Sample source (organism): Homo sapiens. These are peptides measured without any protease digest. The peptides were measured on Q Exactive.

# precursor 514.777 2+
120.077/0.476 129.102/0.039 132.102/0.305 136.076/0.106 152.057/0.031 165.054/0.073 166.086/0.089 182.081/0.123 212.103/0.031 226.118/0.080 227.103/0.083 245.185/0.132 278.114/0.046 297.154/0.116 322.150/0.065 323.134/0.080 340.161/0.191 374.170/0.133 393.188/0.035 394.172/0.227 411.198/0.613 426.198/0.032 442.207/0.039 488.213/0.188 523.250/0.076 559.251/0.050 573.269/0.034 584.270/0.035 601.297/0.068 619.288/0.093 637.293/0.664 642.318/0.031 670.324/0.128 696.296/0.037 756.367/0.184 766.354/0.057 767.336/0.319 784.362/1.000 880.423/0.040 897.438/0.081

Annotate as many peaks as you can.
* 132.102 = y1
* 212.103 = b2
* 226.118 = PQ internal
* 227.103 = PE internal
* 245.185 = y2
* 297.154 = PQA internal
* 322.150 = b3-H2O
* 323.134 = b3-NH3
* 340.161 = b3
* 374.170 = PEF internal
* 393.188 = b4-H2O
* 394.172 = b4-NH3
* 411.198 = b4
* 426.198 = QAPE internal
* 523.250 = PQAPE internal
* 619.288 = b6-H2O
* 637.293 = b6
* 756.367 = a7
* 766.354 = b7-H2O
* 767.336 = b7-NH3
* 784.362 = b7
* 880.423 = b8-NH3
* 897.438 = b8

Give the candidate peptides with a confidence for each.
NPQAPEFIL [secure]

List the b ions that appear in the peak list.
b2, b3, b4, b6, b7 and b8.

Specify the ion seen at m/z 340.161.
The peak at m/z 340.161 is the ion b3, which here means the first 3 residues (NPQ), charge 1+.